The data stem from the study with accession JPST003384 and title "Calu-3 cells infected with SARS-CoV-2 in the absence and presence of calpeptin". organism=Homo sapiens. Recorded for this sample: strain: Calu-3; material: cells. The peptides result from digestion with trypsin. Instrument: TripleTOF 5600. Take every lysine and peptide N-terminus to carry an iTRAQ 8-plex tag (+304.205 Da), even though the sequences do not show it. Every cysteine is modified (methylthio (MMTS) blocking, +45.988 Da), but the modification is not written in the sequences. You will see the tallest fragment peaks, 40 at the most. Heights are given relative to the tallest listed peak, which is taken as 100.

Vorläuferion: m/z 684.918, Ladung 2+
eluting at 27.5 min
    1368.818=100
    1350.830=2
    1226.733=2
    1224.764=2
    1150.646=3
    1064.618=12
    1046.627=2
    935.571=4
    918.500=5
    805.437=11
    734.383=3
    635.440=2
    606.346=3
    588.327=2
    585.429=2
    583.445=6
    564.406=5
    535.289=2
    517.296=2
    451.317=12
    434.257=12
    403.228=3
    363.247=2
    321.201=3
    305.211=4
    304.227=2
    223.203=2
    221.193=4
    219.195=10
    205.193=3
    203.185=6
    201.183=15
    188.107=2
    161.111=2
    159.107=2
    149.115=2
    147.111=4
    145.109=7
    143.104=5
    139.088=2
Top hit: ETAQAIK
Chance of being right: 75%
Other contenders: ETAQALK, probability 20%
Leucine and isoleucine cannot be told apart here.
Fragment matches (top candidate): {"451.317": "y_1", "564.406": "y_2", "635.440": "y_3", "935.571": "y_6", "434.257": "b_1", "606.346": "b_3", "805.437": "b_5", "517.296": "b_2-H2O", "588.327": "b_3-H2O", "305.211": "whole tag"}